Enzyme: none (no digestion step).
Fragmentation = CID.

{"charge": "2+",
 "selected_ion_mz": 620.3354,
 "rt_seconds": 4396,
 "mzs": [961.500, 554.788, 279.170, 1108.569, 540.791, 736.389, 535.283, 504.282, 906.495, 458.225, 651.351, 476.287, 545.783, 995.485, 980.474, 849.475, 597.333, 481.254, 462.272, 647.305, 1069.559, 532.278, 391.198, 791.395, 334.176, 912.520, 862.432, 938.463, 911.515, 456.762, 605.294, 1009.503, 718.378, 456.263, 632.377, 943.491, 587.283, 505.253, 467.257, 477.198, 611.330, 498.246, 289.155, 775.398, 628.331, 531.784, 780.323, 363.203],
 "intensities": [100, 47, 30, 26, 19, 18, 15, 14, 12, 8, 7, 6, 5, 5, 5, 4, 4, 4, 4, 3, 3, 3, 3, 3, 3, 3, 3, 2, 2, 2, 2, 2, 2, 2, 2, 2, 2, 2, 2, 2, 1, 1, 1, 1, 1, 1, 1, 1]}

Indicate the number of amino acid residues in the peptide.
Length: 11 residues.

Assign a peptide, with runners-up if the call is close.
GLYGIKDDVFL (99%)

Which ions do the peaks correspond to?
y2 279.170, b3 334.176, a4 363.203, b4 391.198, internal-KDDV 458.225, internal-YGIK 462.272, a5 476.287, internal-DDVF 477.198, b9++ 481.254, b5 504.282, y9++ 535.283, b10-H2O++ 545.783, b10++ 554.788, prec-H2O++ 611.330, b6 632.377, y6-H2O 718.378, y6 736.389, y7 849.475, b8 862.432, y8 906.495, b9-H2O 943.491, b9 961.500, y9 1069.559, b10 1108.569

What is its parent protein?
L-lactate dehydrogenase A chain (LDHA, P00338), residues 279 to 289.

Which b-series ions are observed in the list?
b3, b4, b5, b6, b8, b9 and b10.

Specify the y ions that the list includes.
y2, y6, y7, y8 and y9.